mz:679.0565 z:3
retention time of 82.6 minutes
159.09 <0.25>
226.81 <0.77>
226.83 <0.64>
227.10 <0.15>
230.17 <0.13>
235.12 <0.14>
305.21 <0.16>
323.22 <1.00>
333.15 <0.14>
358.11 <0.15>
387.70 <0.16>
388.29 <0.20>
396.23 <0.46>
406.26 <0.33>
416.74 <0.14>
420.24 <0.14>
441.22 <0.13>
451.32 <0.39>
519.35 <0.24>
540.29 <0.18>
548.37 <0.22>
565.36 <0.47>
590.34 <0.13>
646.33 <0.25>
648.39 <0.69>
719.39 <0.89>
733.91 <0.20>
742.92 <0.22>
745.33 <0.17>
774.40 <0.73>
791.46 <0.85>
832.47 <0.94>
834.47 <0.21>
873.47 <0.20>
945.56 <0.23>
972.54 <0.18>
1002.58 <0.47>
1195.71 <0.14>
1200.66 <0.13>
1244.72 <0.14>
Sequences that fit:
- [+304.2071]-DGIELLGLEPENK[+304.2071] (prob. 0.99)
PTMs: a TMTpro tag on the N-terminus and a TMTpro tag on K13 | Elemental formula: C78[13C]14H153N17[15N]4O29 | Calculated mass: 2034.1494 Da | Error: -0.9 ppm | Matched intensity: 38% | Bond coverage: 9 of 12 | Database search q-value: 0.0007 | Taxon: Bdellovibrio bacteriovorus
Identified fragments: 832.47 (b5) | 719.39 (b4) | 791.46 (y4) | 1002.58 (b7) | 565.36 (y2) | 396.23 (y4 2+) | 451.32 (y1) | 945.56 (b6) | 305.21 (whole tag) | 420.24 (b1) | 590.34 (b3)

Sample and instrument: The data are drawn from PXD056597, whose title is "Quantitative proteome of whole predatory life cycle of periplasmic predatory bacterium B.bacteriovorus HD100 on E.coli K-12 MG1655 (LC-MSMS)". Source organism: Bdellovibrio bacteriovorus HD100. The sample: strain: HD100 and K-12 MG1655; material: cell pellet; genotype: wild type; medium: Ca/HEPES buffer. The digest was prepared with trypsin. The measurements were made on Orbitrap Fusion Lumos.